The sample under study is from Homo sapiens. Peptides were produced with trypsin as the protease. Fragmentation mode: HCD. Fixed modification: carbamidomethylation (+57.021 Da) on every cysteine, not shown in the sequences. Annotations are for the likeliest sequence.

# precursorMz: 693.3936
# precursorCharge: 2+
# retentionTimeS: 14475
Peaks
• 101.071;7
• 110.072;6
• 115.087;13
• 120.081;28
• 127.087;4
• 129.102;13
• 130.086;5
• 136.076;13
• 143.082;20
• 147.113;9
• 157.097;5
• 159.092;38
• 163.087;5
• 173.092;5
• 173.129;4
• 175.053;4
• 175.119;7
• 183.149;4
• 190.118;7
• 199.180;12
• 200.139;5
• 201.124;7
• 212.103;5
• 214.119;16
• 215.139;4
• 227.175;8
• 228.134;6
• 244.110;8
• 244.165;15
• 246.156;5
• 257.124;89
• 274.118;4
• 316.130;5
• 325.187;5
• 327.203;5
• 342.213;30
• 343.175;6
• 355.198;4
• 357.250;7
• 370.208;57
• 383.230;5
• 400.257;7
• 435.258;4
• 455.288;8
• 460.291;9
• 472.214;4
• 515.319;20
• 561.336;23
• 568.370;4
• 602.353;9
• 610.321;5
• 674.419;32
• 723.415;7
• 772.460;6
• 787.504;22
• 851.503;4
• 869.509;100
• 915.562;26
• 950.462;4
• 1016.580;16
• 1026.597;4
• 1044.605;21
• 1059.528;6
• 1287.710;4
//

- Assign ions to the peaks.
  - 147.113: y1 +K
- 515.319: y5
- 602.353: y6 +S
- 772.460: y8 +GL
- 869.509: y9 +P
- 435.258: y9++
- 1016.580: y10 +F
- 143.082: b1 +(carb)-V
- 257.124: b2 +N
- 370.208: b3 +L
- 129.102: y1-H2O
- 130.086: y1-NH3
- 400.257: y4-H2O
- 851.503: y9-H2O
- 115.087: a1
- 342.213: a3
- 173.129: internal-LS-CO
- 200.139: internal-NL-CO
- 201.124: internal-LS
- 228.134: internal-NL
- 355.198: internal-PGLS
- 120.081: Imm-F

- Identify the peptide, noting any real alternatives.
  {"(carb)-VNLFPGLSPSALK": "near certain, 99%"}

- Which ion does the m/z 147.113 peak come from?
  That's y1 at m/z 147.113, in other words the last residue (K), charge 1+.

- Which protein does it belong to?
  182 kDa tankyrase-1-binding protein (TNKS1BP1, Q9C0C2), residues 1645 to 1657.

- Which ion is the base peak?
  m/z 869.509 is due to y9, that is, the last 9 residues (PGLSPSALK), charge 1+.